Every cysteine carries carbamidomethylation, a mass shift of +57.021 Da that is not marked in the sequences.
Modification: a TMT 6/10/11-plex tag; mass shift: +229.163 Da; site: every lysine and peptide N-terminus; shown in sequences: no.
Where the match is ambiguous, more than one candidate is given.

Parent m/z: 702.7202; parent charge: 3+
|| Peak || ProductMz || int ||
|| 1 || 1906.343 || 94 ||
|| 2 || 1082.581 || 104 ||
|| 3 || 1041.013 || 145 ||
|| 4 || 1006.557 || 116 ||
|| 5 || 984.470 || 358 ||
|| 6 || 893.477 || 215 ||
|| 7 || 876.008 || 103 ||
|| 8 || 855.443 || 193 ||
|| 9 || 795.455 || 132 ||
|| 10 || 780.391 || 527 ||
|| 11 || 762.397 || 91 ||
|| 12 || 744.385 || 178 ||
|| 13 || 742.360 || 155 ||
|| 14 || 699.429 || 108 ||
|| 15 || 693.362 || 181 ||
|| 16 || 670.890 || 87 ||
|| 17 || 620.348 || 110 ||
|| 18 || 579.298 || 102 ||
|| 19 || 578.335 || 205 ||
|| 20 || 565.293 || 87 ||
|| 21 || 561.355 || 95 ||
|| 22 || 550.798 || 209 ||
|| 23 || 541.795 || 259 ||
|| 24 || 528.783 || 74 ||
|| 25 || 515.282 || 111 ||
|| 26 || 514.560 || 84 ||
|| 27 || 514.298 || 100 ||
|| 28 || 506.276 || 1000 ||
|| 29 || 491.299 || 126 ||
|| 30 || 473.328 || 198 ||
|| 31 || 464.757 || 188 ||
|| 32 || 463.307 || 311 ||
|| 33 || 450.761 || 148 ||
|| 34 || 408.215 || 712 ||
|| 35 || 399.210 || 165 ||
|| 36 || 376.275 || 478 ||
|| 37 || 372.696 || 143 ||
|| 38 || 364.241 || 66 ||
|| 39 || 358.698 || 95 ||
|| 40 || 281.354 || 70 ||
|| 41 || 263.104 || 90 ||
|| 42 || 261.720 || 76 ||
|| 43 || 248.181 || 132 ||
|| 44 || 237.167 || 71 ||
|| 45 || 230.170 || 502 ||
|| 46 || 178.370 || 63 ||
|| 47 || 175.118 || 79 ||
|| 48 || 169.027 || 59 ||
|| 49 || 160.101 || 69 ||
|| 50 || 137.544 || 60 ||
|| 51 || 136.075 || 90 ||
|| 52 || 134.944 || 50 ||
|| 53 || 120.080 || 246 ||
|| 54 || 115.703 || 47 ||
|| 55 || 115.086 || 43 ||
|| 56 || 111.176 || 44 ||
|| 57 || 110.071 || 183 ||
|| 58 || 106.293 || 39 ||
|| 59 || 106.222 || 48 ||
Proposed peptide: FHTEALTALLSDDSK
Reliability: 0.99
Could also be: none in contention
Mods: only the fixed ones
Formula: C88[13C]8H154N20[15N]2O30
Calculated mass: 2105.1410 Da
Error: -1.1 ppm
Bond coverage: 12 of 14
Source protein: Eukaryotic peptide chain release factor subunit 1 (ETF1, A0ABI7ZB58)
Protein positions: 98-112
Measured neutral mass: 2105.139 Da
Order not shown by the fragments: F1-H2, T3-E4
Annotated peaks: 110.07 imm(H), 120.08 imm(F), 230.17 whole tag, 372.70 b4(2+), 376.28 y1, 399.21 b5-H2O(2+), 408.22 b5(2+), 463.31 y2, 464.76 b6(2+), 506.28 b7-H2O(2+), 514.30 b2, 515.28 b7(2+), 541.80 b8-H2O(2+), 550.80 b8(2+), 578.34 y3, 693.36 y4, 744.39 b4, 780.39 y5, 893.48 y6, 1006.56 y7, 1082.58 b8-H2O

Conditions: Taxonomy: Felis catus. Tissue bead-beaten in RIPA, spiked with beta-lactoglobulin, reduced, alkylated, acetone precipitated, trypsin/Lys-C digested, TMT 6-plex labelled, pooled, RP and SCX cleaned; nanoLC-MS/MS on Orbitrap Fusion Lumos, three injections per TMT set. Sample details: material: kidney cortex. Proteins were cut into peptides with trypsin. MS used: Orbitrap Fusion Lumos.